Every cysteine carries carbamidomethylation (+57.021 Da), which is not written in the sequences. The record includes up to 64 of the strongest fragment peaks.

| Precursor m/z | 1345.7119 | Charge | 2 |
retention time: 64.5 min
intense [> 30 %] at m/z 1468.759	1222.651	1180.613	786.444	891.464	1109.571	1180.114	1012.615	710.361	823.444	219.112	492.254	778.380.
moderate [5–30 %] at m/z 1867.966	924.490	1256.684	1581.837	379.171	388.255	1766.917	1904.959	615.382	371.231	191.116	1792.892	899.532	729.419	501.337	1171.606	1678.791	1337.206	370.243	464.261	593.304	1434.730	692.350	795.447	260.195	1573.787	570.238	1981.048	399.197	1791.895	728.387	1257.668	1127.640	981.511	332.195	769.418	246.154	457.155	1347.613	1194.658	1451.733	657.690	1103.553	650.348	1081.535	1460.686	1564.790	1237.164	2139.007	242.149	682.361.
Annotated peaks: y2 +LK (260.195); y3 +Q (388.255); y4 +L (501.337); y5 +N (615.382); y6 +N (729.419); y7 +G (786.444); y8 +I (899.532); y9 +L (1012.615); y10 +D (1127.640); y11 +E (1256.684); y13 +PD (1468.759); y14 +L (1581.837); y16 +GQ (1766.917); y17 +T (1867.966); y18 +L (1981.048); y22(2+) (1180.114); b2 +AF (219.112); b3 +L (332.195); b7 (710.361); b8 +L (823.444); b9 +T (924.490); b10 +G (981.511); b11 +Q (1109.571); b12 +L (1222.651); b14 +PD (1434.730); b16 +ED (1678.791); b17 +L (1791.895); b18 +I (1904.959); y3-H2O (370.243); y3-NH3 (371.231); y7-NH3 (769.418); y13-NH3 (1451.733); y22-NH3(2+) (1171.606); b7-H2O (692.350); a2 (191.116); a7 (682.361); a8 (795.447); a12 (1194.658); precursor-NH3(2+) (1337.206); int(QL) (242.149); int(PGSH) (379.171); int(IGNN) (399.197); int(PDED) (457.155); int(PGSHL) (492.254); int(PDEDL) (570.238); int(PGSHLT) (593.304); y22(2+) isotope (1180.613); b17 isotope (1792.892)
Best hit: AFLPGSHLTGQLPDEDLIGNNLQLK (almost certain, 99%)
Modifications: none
Matched intensity: 83%
Bond coverage: 18 of 24
Species: Phaeodactylum tricornutum
Observed mass: 2689.409 Da

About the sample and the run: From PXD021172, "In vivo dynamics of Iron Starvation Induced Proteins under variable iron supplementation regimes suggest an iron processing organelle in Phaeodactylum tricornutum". Sample source (organism): Phaeodactylum tricornutum. Sample details: material: cells. Enzymatic digestion was performed using trypsin. Note that the instrument was Q Exactive Plus.